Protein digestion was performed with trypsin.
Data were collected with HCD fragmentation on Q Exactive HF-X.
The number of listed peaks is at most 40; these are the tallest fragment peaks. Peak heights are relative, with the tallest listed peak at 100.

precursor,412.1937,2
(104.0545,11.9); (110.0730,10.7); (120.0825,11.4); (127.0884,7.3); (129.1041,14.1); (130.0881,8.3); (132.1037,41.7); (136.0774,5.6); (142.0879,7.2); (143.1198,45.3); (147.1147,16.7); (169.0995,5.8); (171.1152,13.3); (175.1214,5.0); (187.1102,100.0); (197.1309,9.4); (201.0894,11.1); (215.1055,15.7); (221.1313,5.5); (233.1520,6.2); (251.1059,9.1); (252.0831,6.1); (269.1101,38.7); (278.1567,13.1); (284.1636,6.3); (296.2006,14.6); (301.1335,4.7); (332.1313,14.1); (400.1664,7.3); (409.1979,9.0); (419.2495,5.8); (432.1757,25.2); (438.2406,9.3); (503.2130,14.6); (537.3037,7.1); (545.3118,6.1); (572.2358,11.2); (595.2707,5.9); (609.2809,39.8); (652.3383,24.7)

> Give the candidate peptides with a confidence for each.
1) DVAEMMK, probability 0.98

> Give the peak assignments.
ion	m/z
immonium M	104.0545
y1-18	129.1041
y1-17	130.0881
y1	147.1147
a2	187.1102
b2	215.1055
y2	278.1567
int. AEM	332.1313
y3	409.1979
y5	609.2809